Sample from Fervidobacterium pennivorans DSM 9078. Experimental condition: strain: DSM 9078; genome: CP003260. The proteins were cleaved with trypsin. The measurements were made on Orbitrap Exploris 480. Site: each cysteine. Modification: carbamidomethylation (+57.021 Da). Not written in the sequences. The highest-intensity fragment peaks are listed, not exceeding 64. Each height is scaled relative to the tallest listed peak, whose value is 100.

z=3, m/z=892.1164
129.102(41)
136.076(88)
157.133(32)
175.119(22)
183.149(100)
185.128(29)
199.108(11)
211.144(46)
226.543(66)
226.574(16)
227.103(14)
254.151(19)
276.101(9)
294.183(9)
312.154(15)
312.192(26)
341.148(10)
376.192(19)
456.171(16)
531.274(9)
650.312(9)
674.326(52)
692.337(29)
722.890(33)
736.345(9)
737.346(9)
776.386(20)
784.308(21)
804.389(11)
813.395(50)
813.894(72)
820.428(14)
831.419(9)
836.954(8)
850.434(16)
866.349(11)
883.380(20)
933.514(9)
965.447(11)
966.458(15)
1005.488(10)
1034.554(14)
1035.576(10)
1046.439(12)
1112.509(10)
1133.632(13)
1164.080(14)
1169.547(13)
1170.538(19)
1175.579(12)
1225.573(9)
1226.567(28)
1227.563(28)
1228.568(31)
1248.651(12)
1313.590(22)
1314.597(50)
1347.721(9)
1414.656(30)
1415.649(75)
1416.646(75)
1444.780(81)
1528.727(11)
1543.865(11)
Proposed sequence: AIYPENDAQEVPVDVTLKW(ox)VSER (prob. 70%); or other (prob. 30%)
Neutral mass: 2673.327 Da
Labelled peaks: 136.076 [imm. Y] | 157.133 [a2] | 175.119 [y1] | 185.128 [b2] | 312.154 [internal PVD] | 341.148 [internal PEN] | 456.171 [internal PEND] | 674.326 [y5-18] | 692.337 [y5] | 722.890 [y12^2+] | 776.386 [y20^3+] | 820.428 [y6] | 836.954 [y14^2+] | 933.514 [y7] | 1034.554 [y8] | 1133.632 [y9] | 1164.080 [y20^2+] | 1248.651 [y10] | 1347.721 [y11] | 1444.780 [y12] | 1543.865 [y13]